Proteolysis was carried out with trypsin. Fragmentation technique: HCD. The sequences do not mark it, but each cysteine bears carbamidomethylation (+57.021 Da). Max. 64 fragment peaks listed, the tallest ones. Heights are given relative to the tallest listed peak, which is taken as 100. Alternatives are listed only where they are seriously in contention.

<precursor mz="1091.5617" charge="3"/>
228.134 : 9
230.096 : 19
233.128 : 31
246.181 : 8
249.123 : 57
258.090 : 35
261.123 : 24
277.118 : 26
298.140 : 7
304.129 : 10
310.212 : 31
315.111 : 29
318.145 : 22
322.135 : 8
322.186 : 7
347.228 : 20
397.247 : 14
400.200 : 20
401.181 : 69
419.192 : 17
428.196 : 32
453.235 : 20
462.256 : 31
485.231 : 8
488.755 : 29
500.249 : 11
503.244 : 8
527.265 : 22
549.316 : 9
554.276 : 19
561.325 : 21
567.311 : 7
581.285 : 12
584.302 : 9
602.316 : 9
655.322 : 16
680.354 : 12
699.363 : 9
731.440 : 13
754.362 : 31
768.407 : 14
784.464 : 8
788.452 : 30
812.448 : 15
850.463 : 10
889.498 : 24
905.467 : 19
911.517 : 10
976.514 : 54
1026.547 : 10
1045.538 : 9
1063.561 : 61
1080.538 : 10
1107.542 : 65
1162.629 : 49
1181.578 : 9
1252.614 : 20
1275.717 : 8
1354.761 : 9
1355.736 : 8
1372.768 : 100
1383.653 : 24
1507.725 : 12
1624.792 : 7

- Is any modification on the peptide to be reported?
  No, none.

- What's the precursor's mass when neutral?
  3271.663 Da, where the mass equals 3 times (m/z − 1.00728).

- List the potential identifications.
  {"FEPCGLVQLHAMPYGTVPIVSSTGGLVDTVK": "high"}

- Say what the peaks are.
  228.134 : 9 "int(VQ)"
230.096 : 19 "int(PC-CO)"
233.128 : 31 "int(PY-CO)"
246.181 : 8 "y2"
249.123 : 57 "a2"
258.090 : 35 "int(PC)"
261.123 : 24 "int(PY)"
277.118 : 26 "b2"
298.140 : 7 "none"
304.129 : 10 "none"
310.212 : 31 "int(VPI)"
315.111 : 29 "int(PCG)"
318.145 : 22 "int(PYG)"
322.135 : 8 "none"
322.186 : 7 "int(LHA)"
347.228 : 20 "y3"
397.247 : 14 "int(PIVS)"
400.200 : 20 "none"
401.181 : 69 "none"
419.192 : 17 "int(PYGT)"
428.196 : 32 "int(PCGL)"
453.235 : 20 "none"
462.256 : 31 "y4"
485.231 : 8 "none"
488.755 : 29 "none"
500.249 : 11 "none"
503.244 : 8 "none"
527.265 : 22 "int(PCGLV)"
549.316 : 9 "none"
554.276 : 19 "none"
561.325 : 21 "y5"
567.311 : 7 "none"
581.285 : 12 "none"
584.302 : 9 "none"
602.316 : 9 "none"
655.322 : 16 "int(PCGLVQ)"
680.354 : 12 "none"
699.363 : 9 "none"
731.440 : 13 "none"
754.362 : 31 "none"
768.407 : 14 "none"
784.464 : 8 "none"
788.452 : 30 "y8"
812.448 : 15 "none"
850.463 : 10 "none"
889.498 : 24 "y9"
905.467 : 19 "none"
911.517 : 10 "none"
976.514 : 54 "none"
1026.547 : 10 "none"
1045.538 : 9 "none"
1063.561 : 61 "y11"
1080.538 : 10 "none"
1107.542 : 65 "none"
1162.629 : 49 "y12"
1181.578 : 9 "b10"
1252.614 : 20 "b11"
1275.717 : 8 "y13"
1354.761 : 9 "y14-H2O"
1355.736 : 8 "y14-NH3"
1372.768 : 100 "y14"
1383.653 : 24 "b12"
1507.725 : 12 "none"
1624.792 : 7 "none"

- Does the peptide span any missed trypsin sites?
  None were missed.

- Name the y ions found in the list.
  y2, y3, y4, y5, y8, y9, y11, y12, y13 and y14.